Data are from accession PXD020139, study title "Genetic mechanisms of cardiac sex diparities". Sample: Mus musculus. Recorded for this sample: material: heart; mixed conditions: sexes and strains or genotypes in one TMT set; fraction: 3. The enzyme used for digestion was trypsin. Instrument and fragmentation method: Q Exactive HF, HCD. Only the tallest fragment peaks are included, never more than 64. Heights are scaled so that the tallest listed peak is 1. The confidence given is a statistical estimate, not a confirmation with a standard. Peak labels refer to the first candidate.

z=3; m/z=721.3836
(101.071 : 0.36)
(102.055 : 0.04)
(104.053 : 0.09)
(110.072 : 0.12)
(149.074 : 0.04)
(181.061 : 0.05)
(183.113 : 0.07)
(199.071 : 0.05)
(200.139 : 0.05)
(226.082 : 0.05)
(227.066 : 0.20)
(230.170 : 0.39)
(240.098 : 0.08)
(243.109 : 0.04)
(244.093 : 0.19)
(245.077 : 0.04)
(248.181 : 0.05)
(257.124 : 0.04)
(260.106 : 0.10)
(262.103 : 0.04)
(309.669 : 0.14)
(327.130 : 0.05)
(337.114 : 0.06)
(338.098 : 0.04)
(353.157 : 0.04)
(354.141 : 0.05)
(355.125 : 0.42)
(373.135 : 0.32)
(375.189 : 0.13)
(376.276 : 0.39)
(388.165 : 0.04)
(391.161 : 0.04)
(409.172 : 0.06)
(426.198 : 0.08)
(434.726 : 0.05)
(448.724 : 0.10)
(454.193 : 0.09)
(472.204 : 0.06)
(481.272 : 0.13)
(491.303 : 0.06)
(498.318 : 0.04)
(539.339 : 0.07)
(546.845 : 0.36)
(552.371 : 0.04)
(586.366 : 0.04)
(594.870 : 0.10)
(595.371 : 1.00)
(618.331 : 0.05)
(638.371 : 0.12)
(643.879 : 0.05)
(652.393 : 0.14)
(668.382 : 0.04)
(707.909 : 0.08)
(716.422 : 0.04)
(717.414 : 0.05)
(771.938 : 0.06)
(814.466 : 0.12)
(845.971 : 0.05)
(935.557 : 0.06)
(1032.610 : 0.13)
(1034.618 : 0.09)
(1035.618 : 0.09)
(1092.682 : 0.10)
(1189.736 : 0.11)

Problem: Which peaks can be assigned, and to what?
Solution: 101.071 -> imm. Q; 102.055 -> a1; 104.053 -> imm. M; 227.066 -> b2-H2O; 230.170 -> cleaved tag; 243.109 -> internal QN; 244.093 -> internal DQ; 245.077 -> b2; 257.124 -> internal QQ; 260.106 -> internal MQ; 355.125 -> b3-H2O; 373.135 -> b3; 376.276 -> y1; 388.165 -> internal MQQ; 454.193 -> b4-H2O; 472.204 -> b4; 491.303 -> y2; 498.318 -> y4++; 546.845 -> y5++; 552.371 -> internal PPK(+229.16); 586.366 -> y6-H2O++; 595.371 -> y6++; 638.371 -> y3; 643.879 -> y7-NH3++; 652.393 -> y7++; 707.909 -> y8-NH3++; 716.422 -> y8++; 717.414 -> internal PK(+229.16)FD; 771.938 -> y9-NH3++; 814.466 -> internal PPK(+229.16)FD; 845.971 -> y10++; 1092.682 -> y5; 1189.736 -> y6

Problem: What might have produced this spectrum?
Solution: EDQVMQQNPPK(+229.16)FDK(+229.16)
Estimated confidence: confident

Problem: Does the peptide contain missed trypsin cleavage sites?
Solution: Cleavage was missed after K11, for a total of 1.

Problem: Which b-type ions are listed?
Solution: b2, b3 and b4.

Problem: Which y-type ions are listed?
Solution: y1, y2, y3, y4, y5, y6, y7, y8 and y10.